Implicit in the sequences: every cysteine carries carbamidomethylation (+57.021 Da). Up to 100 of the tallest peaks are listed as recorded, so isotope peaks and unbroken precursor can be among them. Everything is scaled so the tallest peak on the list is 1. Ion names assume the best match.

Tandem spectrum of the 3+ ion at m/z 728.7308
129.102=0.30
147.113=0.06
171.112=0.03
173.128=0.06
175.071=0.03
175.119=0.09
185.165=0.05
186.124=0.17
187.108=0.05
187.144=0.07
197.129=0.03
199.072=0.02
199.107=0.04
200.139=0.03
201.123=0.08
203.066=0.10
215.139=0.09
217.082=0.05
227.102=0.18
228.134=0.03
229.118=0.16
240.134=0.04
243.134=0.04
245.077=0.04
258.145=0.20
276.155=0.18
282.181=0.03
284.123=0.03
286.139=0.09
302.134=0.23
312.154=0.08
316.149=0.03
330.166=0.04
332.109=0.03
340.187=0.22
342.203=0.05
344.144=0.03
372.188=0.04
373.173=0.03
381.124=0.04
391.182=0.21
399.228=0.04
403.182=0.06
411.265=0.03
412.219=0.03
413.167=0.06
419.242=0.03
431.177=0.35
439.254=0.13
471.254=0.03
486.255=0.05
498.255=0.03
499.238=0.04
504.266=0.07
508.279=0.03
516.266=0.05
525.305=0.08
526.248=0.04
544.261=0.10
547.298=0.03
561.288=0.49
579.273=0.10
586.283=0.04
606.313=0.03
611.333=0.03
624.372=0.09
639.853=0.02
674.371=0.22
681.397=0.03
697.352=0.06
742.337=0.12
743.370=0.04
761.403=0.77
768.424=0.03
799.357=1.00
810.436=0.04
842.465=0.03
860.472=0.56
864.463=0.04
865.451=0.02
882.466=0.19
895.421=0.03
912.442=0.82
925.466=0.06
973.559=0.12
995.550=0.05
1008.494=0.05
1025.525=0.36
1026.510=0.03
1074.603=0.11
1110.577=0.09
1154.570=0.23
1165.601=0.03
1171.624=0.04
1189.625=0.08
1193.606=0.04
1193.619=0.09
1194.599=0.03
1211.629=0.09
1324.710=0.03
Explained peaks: {"147.113": "y(1)", "276.155": "y(2)", "391.182": "y(3)", "504.266": "y(4)", "561.288": "y(5)", "674.371": "y(6)", "761.403": "y(7)", "860.472": "y(8)", "973.559": "y(9)", "1074.603": "y(10)", "1189.625": "y(11)", "186.124": "b(2)", "412.219": "b(4)", "525.305": "b(5)", "624.372": "b(6)", "681.397": "b(7)", "768.424": "b(8)", "882.466": "b(9)", "995.550": "b(10)", "1110.577": "b(11)", "1211.629": "b(12)", "606.313": "b(12)++", "1324.710": "b(13)", "129.102": "y(1)-H2O", "258.145": "y(2)-H2O", "373.173": "y(3)-H2O", "486.255": "y(4)-H2O", "544.261": "y(5)-NH3", "842.465": "y(8)-H2O", "1171.624": "y(11)-H2O", "508.279": "b(5)-NH3", "864.463": "b(9)-H2O", "1193.619": "b(12)-H2O", "171.112": "int(IG)", "173.128": "int(SI-CO)", "187.108": "int(VS)", "187.144": "int(TL-CO)", "197.129": "int(TL-H2O)", "199.072": "int(DT-H2O)", "199.107": "int(PE-CO)", "200.139": "int(NL-CO)", "201.123": "int(SI)", "215.139": "int(TL)", "217.082": "int(DT)", "227.102": "int(PE)", "228.134": "int(NL)", "229.118": "int(LD)", "243.134": "int(EI)", "245.077": "int(DE)", "286.139": "int(GLD)", "312.154": "int(LDT-H2O)", "330.166": "int(LDT)", "340.187": "int(PEI)", "342.203": "int(EIV)", "372.188": "int(GSNL)", "439.254": "int(PEIV)"}
Candidate: GKPEIVGSNLDTLVSIGLDEK
Conf.: 99%
PTMs: none
Elemental formula: C95H162N24O34
Calculated mass: 2183.1685 Da
Bond coverage: 18 of 20
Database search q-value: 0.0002

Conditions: Recorded for this sample: material: cells. The enzyme used for digestion was trypsin. Instrument used: Orbitrap Fusion Lumos.